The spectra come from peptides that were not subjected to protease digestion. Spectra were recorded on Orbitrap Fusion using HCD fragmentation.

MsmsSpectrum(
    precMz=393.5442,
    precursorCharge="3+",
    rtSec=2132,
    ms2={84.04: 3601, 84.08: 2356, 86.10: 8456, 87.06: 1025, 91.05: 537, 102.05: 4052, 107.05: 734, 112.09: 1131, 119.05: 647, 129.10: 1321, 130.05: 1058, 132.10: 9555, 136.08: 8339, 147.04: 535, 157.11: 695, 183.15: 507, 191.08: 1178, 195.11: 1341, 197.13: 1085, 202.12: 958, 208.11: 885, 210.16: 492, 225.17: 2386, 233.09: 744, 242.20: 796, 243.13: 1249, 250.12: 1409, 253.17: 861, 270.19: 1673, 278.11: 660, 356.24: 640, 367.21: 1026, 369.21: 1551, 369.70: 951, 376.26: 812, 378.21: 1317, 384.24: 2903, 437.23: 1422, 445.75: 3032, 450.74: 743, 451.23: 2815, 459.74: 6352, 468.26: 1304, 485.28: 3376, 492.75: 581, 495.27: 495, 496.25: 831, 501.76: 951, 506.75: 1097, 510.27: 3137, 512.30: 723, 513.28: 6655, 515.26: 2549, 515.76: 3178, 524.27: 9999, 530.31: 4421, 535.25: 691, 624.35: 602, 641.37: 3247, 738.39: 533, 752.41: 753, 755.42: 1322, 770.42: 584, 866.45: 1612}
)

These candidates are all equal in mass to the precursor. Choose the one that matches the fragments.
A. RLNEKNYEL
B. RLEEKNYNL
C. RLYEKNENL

Candidate A. Ion matches (b and y): 9 for A, 4 for B and 3 for C.

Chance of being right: 0.99
Labelled peaks: [(84.04, "immonium E-H2O"), (84.08, "immonium K-NH3"), (86.10, "immonium L/I"), (87.06, "immonium N"), (102.05, "immonium E"), (112.09, "immonium R-NH3"), (132.10, "y1"), (136.08, "immonium Y"), (242.20, "a2"), (243.13, "y2-H2O"), (250.12, "internal-NY-CO"), (253.17, "b2-NH3"), (270.19, "b2"), (278.11, "internal-NY"), (356.24, "a3"), (367.21, "b3-NH3"), (369.21, "b6-H2O(2+)"), (369.70, "b6-NH3(2+)"), (378.21, "b6(2+)"), (384.24, "b3"), (450.74, "b7-H2O(2+)"), (451.23, "b7-NH3(2+)"), (459.74, "b7(2+)"), (485.28, "a4"), (495.27, "b4-H2O"), (496.25, "b4-NH3"), (513.28, "b4"), (515.26, "b8-H2O(2+)"), (515.76, "b8-NH3(2+)"), (524.27, "b8(2+)"), (535.25, "internal-EKNY"), (624.35, "b5-NH3"), (641.37, "b5"), (738.39, "b6-NH3"), (755.42, "b6")]